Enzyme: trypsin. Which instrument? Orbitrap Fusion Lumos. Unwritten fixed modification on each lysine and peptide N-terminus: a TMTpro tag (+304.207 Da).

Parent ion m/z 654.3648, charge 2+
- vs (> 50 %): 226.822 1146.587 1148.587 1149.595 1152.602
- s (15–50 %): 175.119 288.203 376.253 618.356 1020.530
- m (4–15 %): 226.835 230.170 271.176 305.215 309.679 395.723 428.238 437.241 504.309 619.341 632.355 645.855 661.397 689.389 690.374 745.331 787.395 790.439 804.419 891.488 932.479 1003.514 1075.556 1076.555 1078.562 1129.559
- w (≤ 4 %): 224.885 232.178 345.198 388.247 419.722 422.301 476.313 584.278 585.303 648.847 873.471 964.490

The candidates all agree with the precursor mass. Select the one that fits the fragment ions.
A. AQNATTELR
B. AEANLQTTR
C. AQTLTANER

Option: A; peptide: AQNATTELR.

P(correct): 99%
What each peak is: 175.119 y1, 271.176 y2-17, 288.203 y2, 305.215 intact tag, 376.253 b1, 476.313 a2, 504.309 b2, 618.356 b3, 619.341 y5, 645.855 parent-17^2, 661.397 a4, 689.389 b4, 690.374 y6, 787.395 y7-17, 790.439 b5, 804.419 y7, 873.471 b6-18, 891.488 b6, 932.479 y8, 1003.514 b7-17, 1020.530 b7